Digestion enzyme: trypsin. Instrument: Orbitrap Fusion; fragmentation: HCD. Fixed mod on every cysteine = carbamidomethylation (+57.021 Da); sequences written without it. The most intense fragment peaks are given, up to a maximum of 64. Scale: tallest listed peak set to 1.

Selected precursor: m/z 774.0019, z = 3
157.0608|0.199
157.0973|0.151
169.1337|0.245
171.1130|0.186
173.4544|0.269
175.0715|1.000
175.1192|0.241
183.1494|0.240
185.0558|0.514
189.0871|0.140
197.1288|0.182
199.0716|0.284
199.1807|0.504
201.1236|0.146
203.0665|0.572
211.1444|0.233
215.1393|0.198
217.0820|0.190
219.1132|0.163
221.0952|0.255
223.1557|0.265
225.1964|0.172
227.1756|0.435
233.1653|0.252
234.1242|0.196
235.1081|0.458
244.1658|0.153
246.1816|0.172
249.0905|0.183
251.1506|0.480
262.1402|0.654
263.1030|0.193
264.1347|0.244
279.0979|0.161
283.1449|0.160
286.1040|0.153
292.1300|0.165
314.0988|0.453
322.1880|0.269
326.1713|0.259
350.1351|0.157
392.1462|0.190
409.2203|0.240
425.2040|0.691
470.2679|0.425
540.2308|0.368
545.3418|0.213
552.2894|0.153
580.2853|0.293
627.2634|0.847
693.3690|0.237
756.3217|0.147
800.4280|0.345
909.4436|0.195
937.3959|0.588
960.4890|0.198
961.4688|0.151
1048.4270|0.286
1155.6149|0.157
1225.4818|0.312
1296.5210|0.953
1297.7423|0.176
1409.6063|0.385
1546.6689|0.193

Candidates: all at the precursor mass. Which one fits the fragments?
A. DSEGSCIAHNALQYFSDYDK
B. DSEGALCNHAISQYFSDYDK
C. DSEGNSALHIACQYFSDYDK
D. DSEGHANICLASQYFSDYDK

Choice C, DSEGNSALHIACQYFSDYDK. Matches among the b and y ions: 7 for A, 7 for B, 10 for C and 7 for D.

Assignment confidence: 0.99
Identified fragments:
a2+ 175.0715
b2-H2O+ 185.0558
int SE-CO 189.0871
int SE-H2O 199.0716
b2+ 203.0665
int SE 217.0820
int LH-CO 223.1557
int FS 235.1081
int LH 251.1506
y2+ 262.1402
int QY-CO 264.1347
int DY 279.0979
int QY 292.1300
b3-H2O+ 314.0988
int ALH 322.1880
int FSD 350.1351
int SALH 409.2203
y3+ 425.2040
y4+ 540.2308
y5+ 627.2634
b8-H2O+ 756.3217
y7+ 937.3959
y8-NH3+ 1048.4270
y9+ 1225.4818
y10+ 1296.5210
y11+ 1409.6063
b14+ 1546.6689